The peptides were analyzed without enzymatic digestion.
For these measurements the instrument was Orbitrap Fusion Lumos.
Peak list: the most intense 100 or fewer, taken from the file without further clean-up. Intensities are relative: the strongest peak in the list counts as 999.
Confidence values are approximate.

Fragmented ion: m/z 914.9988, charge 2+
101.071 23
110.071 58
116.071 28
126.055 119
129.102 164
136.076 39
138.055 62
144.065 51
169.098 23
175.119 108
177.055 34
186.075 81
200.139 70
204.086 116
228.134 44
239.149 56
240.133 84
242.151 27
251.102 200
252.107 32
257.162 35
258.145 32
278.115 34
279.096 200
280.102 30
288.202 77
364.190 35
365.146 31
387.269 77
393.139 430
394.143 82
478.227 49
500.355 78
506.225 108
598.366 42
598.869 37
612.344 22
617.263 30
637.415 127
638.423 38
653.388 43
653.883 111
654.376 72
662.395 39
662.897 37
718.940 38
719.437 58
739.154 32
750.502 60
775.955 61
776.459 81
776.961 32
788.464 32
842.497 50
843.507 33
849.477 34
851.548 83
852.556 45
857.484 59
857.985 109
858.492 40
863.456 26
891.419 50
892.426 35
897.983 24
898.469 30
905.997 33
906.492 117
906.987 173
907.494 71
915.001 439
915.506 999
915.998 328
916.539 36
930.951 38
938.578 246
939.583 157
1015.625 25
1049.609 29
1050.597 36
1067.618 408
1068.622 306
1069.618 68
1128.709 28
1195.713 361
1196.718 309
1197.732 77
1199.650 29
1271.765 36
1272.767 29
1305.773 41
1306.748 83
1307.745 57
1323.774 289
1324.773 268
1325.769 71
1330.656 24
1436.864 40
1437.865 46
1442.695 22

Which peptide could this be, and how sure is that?
DYNIQKESTLHLVLR, confident

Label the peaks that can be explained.
| m/z | ion |
|---|---|
| 175.12 | y(1) |
| 288.20 | y(2) |
| 387.27 | y(3) |
| 500.36 | y(4) |
| 637.42 | y(5) |
| 750.50 | y(6) |
| 851.55 | y(7) |
| 938.58 | y(8) |
| 1067.62 | y(9) |
| 1195.71 | y(10) |
| 598.37 | y(10)(2+) |
| 1323.77 | y(11) |
| 662.40 | y(11)(2+) |
| 1436.86 | y(12) |
| 718.94 | y(12)(2+) |
| 775.96 | y(13)(2+) |
| 857.48 | y(14)(2+) |
| 279.10 | b(2) |
| 393.14 | b(3) |
| 506.23 | b(4) |
| 891.42 | b(7) |
| 1049.61 | y(9)-H2O |
| 1050.60 | y(9)-NH3 |
| 1305.77 | y(11)-H2O |
| 1306.75 | y(11)-NH3 |
| 653.39 | y(11)-H2O(2+) |
| 653.88 | y(11)-NH3(2+) |
| 617.26 | b(5)-NH3 |
| 251.10 | a(2) |
| 365.15 | a(3) |
| 478.23 | a(4) |
| 906.00 | precursor-H2O(2+) |
| 906.49 | precursor-NH3(2+) |
| 915.00 | precursor(2+) |
| 200.14 | int. NI-CO |
| 228.13 | int. NI |
| 240.13 | int. KE-H2O |
| 242.15 | int. IQ |
| 257.16 | int. QK |
| 258.15 | int. KE |
| 278.12 | int. YN |
| 101.07 | immonium Q |
| 110.07 | immonium H |
| 136.08 | immonium Y |
| 252.11 | a(2) M+1 |
| 280.10 | b(2) M+1 |
| 394.14 | b(3) M+1 |
| 598.87 | y(10)(2+) M+1 |
| 638.42 | y(5) M+1 |
| 662.90 | y(11)(2+) M+1 |
| 719.44 | y(12)(2+) M+1 |
| 776.46 | y(13)(2+) M+1 |
| 776.96 | y(13)(2+) M+2 |
| 852.56 | y(7) M+1 |
| 857.99 | y(14)(2+) M+1 |
| 858.49 | y(14)(2+) M+2 |
| 892.43 | b(7) M+1 |
| 906.99 | precursor-NH3(2+) M+1 |
| 907.49 | precursor-NH3(2+) M+2 |
| 939.58 | y(8) M+1 |
| 1068.62 | y(9) M+1 |
| 1069.62 | y(9) M+2 |
| 1196.72 | y(10) M+1 |
| 1197.73 | y(10) M+2 |
| 1307.75 | y(11)-NH3 M+1 |
| 1324.77 | y(11) M+1 |
| 1325.77 | y(11) M+2 |
| 1437.87 | y(12) M+1 |

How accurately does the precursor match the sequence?
Theoretical m/z = 914.9994, thus error = -0.7 ppm.

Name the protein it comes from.
LOW QUALITY PROTEIN: uncharacterized protein LOC103519968 (LOC103519968, A0A3Q0JF84), residues 58 to 72 (not unique: other genes encoding it, 8).